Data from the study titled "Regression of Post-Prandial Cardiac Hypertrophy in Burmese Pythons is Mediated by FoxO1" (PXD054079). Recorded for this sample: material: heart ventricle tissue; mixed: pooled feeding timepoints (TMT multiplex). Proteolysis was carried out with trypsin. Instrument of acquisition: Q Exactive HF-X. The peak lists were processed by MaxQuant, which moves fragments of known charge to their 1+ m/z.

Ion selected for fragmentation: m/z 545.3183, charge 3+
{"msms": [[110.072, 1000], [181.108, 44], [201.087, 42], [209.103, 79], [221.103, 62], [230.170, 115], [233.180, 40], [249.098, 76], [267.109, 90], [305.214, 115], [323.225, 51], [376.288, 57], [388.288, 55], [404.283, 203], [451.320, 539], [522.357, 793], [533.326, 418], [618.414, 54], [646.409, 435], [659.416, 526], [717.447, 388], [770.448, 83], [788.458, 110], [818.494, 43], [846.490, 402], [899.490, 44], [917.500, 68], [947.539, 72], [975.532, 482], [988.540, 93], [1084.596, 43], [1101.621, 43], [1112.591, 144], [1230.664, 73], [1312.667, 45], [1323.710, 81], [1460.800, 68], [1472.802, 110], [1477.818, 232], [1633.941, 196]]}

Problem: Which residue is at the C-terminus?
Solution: That is lysine (K).

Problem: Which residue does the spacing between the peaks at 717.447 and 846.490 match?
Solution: The observed gap, 129.043, agrees with the residue mass of glutamate (E), 129.043.

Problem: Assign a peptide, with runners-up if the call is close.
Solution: [TMTpro]-VELAEEHAK[TMTpro] (prob. 0.99)

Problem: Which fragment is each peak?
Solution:
m/z 110.07: H immonium
m/z 181.11: int(HA-CO)
m/z 201.09: int(AE)
m/z 209.10: int(HA)
m/z 249.10: int(EH-H2O)
m/z 267.11: int(EH)
m/z 305.21: tag ion
m/z 376.29: a1
m/z 404.28: b1
m/z 451.32: y1
m/z 522.36: y2
m/z 533.33: b2
m/z 618.41: a3
m/z 646.41: b3
m/z 659.42: y3
m/z 717.45: b4
m/z 770.45: y4-H2O
m/z 788.46: y4
m/z 818.49: a5
m/z 846.49: b5
m/z 899.49: y5-H2O
m/z 917.50: y5
m/z 947.54: a6
m/z 975.53: b6
m/z 988.54: y6
m/z 1084.60: y7-NH3
m/z 1101.62: y7
m/z 1112.59: b7
m/z 1230.66: y8
m/z 1633.94: prec

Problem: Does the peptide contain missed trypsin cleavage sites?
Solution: There are none.

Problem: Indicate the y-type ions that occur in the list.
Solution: y1, y2, y3, y4, y5, y6, y7 and y8.

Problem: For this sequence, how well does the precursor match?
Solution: The deviation from the calculated m/z of 545.3183 is -0.1 ppm.

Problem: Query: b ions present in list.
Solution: b1, b2, b3, b4, b5, b6 and b7.